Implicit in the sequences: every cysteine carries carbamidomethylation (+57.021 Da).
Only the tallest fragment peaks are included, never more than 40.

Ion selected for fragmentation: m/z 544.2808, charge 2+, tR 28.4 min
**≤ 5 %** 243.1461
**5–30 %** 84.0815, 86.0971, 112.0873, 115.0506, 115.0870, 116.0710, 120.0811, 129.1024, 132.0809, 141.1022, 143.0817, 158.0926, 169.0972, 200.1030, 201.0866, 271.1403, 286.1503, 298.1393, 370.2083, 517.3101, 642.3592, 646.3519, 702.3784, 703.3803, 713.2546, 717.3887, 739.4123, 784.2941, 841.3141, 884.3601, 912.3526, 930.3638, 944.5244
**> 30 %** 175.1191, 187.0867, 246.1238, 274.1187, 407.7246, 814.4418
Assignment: SWPAEQLTR
Estimated confidence: 0.99
Formula: C48H74N14O15; Error: +1.1 ppm; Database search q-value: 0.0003; Taxon: Myxococcus xanthus; Order not shown by the fragments: S1-W2, Q6-T8
Fragment assignments: 814.4418 -> y(7); 407.7246 -> y(7)++; 246.1238 -> a(2); 175.1191 -> y(1); 274.1187 -> b(2); 717.3887 -> y(6); 646.3519 -> y(5); 141.1022 -> int. PA-CO; 169.0972 -> int. PA; 158.0926 -> y(1)-NH3; 86.0971 -> L/I immonium; 517.3101 -> y(4); 112.0873 -> R-NH3 immonium; 298.1393 -> int. PAE; 201.0866 -> int. AE

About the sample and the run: The origin of the sample is Myxococcus xanthus DK 1622. Sample details: strain: DK1622 derivative. For digestion, trypsin was used. Spectrometer: Q Exactive.